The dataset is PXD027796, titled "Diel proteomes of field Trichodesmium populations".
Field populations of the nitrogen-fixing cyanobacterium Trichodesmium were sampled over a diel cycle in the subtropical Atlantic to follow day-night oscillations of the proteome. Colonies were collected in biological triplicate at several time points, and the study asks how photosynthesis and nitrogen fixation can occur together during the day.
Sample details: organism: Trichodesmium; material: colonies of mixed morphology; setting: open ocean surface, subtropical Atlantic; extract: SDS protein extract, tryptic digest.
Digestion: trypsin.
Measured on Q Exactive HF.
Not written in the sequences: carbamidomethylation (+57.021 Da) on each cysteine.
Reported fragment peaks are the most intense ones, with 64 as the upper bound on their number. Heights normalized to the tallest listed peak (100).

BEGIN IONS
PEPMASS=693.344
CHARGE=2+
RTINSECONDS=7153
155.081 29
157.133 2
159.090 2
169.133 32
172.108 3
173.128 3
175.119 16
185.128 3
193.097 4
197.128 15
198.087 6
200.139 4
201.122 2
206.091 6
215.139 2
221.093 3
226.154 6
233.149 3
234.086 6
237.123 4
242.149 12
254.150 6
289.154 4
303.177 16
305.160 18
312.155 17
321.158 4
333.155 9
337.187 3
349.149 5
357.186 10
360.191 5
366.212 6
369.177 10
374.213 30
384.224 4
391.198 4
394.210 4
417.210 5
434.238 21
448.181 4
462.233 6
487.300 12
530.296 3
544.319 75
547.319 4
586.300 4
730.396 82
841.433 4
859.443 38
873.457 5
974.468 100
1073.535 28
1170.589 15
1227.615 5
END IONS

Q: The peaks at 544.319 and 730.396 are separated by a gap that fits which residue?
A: Gap of 186.077 observed, consistent with residue mass 186.079 for tryptophan (W).

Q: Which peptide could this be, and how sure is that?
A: GTGPVDEWGIAGAR, high, 99%

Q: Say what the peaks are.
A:
internal GP: 155.081
internal IA-CO: 157.133
W immonium: 159.090
internal PV-CO: 169.133
y1: 175.119
internal IA: 185.128
internal PV: 197.128
b3-H2O: 198.087
internal GIA: 242.149
internal GPV: 254.150
y3: 303.177
internal PVD: 312.155
y4-NH3: 357.186
internal GPVD: 369.177
y4: 374.213
b5-H2O: 394.210
y5: 487.300
y6: 544.319
y7: 730.396
y8-H2O: 841.433
y8: 859.443
y9: 974.468
y10: 1073.535
y11: 1170.589
y12: 1227.615

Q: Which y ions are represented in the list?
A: y1, y3, y4, y5, y6, y7, y8, y9, y10, y11 and y12.

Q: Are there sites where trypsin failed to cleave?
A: No missed cleavages.

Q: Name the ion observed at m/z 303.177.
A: The m/z 303.177 peak is y3, meaning the last 3 residues (GAR), charge 1+.